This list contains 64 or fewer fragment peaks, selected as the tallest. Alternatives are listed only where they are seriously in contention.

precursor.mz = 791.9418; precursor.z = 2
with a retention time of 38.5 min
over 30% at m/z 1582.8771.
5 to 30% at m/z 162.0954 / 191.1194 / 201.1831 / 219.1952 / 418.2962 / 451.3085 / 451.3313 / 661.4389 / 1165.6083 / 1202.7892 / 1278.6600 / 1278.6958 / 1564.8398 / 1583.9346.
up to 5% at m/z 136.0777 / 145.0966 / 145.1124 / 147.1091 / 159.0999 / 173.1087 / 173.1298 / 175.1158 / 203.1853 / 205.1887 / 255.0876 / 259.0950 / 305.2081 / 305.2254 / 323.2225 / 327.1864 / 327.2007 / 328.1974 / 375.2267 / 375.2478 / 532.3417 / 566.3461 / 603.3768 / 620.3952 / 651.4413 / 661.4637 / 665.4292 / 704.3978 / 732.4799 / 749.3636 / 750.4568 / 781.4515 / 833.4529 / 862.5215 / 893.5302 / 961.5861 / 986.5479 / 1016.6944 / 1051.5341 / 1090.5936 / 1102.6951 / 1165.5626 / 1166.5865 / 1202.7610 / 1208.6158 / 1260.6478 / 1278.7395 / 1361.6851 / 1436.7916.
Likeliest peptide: [iTRAQ8plex]-LNAFESLELSR
Probability correct: 0.90
Modified residues: an iTRAQ 8-plex tag on the N-terminus
Elemental formula: C63[13C]7H115N18[15N]O22
Precursor error: +1.3 ppm
Cleavages seen: 6 of 10
Neutral mass: 1581.869 Da
Order taken from the database: S6-S10
Peak annotations: 175.1158 = y1; 418.2962 = b1; 532.3417 = b2; 603.3768 = b3; 704.3978 = y6; 750.4568 = b4; 833.4529 = y7; 1051.5341 = y9; 1165.5626 = y10; 1582.8771 = prec

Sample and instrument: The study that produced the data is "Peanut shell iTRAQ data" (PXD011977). Sample: Arachis hypogaea. Sample details: run type: fraction series; material: shell; extract: high-pH reversed-phase peptide fraction; itraq channels: mixed treatment conditions. Protein cleavage by trypsin. Spectrometer: TripleTOF 5600.